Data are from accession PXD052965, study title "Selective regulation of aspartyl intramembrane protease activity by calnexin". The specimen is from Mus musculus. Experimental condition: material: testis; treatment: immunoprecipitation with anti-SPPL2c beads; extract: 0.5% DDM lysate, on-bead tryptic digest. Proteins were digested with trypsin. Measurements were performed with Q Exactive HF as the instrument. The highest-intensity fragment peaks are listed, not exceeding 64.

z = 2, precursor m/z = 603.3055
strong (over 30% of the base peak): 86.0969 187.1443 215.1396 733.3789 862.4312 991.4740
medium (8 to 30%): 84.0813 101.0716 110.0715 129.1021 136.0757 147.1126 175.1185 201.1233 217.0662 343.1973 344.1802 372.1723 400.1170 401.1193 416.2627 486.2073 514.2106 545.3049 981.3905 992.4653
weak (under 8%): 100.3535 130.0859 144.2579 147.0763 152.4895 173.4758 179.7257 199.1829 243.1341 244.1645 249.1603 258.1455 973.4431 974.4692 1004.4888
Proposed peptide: TLEESTEQIR (confidence 99%)
Molecular formula: C49H84N14O21
Monoisotopic mass: 1204.5935 Da
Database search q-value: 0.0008
Source protein: Tektin-1 (Tekt1, Q9DAJ2)
Residues: 153-162
Measured neutral mass: 1204.596 Da
Stretches of unproven order: T1-L2, S5-T6, Q8-I9
Assignments:
Imm-L/I: 86.0969
Imm-Q: 101.0716
y1: 175.1185
a2: 187.1443
b2: 215.1396
int LE: 243.1341
b3: 344.1802
int LEE: 372.1723
y3: 416.2627
y4: 545.3049
y6: 733.3789
y7: 862.4312
y8-H2O: 973.4431
y8: 991.4740
y8 13C: 992.4653